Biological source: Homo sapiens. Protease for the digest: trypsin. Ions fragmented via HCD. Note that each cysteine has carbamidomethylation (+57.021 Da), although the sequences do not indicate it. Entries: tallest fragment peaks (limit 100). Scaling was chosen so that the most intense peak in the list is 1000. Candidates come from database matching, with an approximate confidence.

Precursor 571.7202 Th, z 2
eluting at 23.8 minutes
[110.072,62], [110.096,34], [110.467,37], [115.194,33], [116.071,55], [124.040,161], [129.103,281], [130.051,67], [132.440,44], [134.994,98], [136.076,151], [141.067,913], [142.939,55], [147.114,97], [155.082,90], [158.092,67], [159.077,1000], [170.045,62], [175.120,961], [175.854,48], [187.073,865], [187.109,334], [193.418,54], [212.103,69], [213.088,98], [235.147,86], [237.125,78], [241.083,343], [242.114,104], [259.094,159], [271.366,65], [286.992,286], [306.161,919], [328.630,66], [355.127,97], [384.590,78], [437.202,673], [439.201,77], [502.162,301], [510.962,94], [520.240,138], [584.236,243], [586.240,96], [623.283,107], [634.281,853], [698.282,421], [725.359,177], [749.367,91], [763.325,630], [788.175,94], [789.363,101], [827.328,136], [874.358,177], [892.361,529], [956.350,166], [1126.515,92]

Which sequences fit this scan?
  GEEENM(+15.99)MMR [95%]

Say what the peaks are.
158.092	y1-NH3
159.077	a2
175.120	y1
187.073	b2
241.083	internal EE-H2O
259.094	internal EE
306.161	y2
437.202	y3
520.240	y4-CH4SO
584.236	y4
634.281	y5-CH4SO
698.282	y5
763.325	y6-CH4SO
827.328	y6